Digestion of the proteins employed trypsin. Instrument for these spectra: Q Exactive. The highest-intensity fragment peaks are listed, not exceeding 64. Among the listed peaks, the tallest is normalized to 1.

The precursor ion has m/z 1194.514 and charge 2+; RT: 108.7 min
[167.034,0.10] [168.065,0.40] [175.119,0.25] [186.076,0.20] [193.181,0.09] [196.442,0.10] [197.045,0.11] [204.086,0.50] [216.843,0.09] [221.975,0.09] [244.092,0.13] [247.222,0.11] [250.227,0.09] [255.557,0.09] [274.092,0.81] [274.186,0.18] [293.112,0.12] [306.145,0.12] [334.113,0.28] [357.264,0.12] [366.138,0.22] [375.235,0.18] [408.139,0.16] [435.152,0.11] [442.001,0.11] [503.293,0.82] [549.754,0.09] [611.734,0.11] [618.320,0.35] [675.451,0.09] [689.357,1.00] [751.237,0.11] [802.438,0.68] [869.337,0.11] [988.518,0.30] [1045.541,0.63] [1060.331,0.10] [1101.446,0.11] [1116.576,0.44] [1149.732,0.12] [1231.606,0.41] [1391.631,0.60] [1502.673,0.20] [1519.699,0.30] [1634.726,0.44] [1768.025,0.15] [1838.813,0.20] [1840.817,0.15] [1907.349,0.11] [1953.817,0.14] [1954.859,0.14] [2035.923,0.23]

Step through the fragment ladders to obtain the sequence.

In neutral form, the 2+ precursor at m/z 1194.514 has a mass of 2387.013 Da.

From a start of water plus a proton (19.018), the y ions read from the C-terminal end:
y1 175.119: +156.101 = R
y2 274.186: +99.067 = V
y3 375.235: +101.049 = T
y4 503.293: +128.058 = Q
y5 618.320: +115.027 = D
y6 689.357: +71.037 = A
y7 802.438: +113.081 = L/I
y8 988.518: +186.080 = W
y9 1045.541: +57.023 = G
y10 1116.576: +71.035 = A
y11 1231.606: +115.030 = D
y12 1391.631: +160.025 = C(+57.02)
y13 1519.699: +128.068 = Q
y14 1634.726: +115.027 = D
y16 1838.813: +204.087 = a gap (could be F + G, in either order)
Step from the final y ion to the whole peptide (MH+): 549.21 = a stretch that the mass alone does not identify

For the b series, read from the N-terminus and start from a proton (1.007):
b? 306.145: +305.138 = a stretch that the mass alone does not identify
b? 869.337: +563.192 = a stretch that the mass alone does not identify

b 306.145 plus y 1838.813 differs from the neutral mass plus two protons by 244.07 = a gap (could be D + E, or M(+15.99) + P, in either order)

Result: [305.138][244.07][204.087]DQC[+57.0215]DAGWLADQTVR, incomplete where a mass is shown. Any L could be I.

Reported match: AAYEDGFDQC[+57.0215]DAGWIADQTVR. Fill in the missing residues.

The gap of 305.138 is AAY, calculated 305.138.
The gap of 244.07 is ED, calculated 244.070.
The gap of 204.087 is GF, calculated 204.090.
Calculated mass 2387.012 Da; observed 2387.013 Da.

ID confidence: 0.99
Peak labels: [(175.119, "y1"), (274.186, "y2"), (375.235, "y3"), (503.293, "y4"), (618.320, "y5"), (689.357, "y6"), (802.438, "y7"), (988.518, "y8"), (1045.541, "y9"), (1116.576, "y10"), (1231.606, "y11"), (1391.631, "y12"), (1519.699, "y13"), (1634.726, "y14"), (1838.813, "y16"), (1953.817, "y17"), (306.145, "b3"), (869.337, "b8"), (1502.673, "y13-NH3"), (244.092, "int(DQ)"), (293.112, "int(YE)"), (408.139, "int(YED)"), (435.152, "int(DGFD)")]